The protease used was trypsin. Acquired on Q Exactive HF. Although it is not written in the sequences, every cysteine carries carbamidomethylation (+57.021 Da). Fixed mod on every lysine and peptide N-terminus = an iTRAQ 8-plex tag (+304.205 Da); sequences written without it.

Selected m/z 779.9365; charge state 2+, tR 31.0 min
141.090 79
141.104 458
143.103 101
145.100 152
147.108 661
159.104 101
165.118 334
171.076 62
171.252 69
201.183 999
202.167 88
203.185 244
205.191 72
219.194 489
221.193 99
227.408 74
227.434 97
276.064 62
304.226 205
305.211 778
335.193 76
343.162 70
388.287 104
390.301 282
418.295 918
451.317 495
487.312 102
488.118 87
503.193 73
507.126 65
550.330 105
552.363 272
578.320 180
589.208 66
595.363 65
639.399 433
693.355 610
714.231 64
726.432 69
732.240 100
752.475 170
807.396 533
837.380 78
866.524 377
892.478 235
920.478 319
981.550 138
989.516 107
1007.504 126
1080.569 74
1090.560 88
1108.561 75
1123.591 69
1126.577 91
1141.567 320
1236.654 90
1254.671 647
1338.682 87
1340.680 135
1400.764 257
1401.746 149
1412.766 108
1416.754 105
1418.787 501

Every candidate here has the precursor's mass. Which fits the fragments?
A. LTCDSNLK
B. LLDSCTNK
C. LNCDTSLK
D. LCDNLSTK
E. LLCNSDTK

D, which is LCDNLSTK. Counting the matched b and y ions gives 4 for A, 4 for B, 6 for C, 14 for D and 7 for E.

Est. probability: 0.99
Peak assignments:
ion	m/z
y1	451.317
y2	552.363
y3	639.399
y4	752.475
y5	866.524
y6	981.550
y7	1141.567
b1	418.295
b2	578.320
b3	693.355
b4	807.396
b5	920.478
b6	1007.504
b7	1108.561
b6-H2O	989.516
b7-H2O	1090.560
a1	390.301
a2	550.330
a5	892.478
a7	1080.569
int DNL	343.162
int CDNL	503.193
cleaved tag	305.211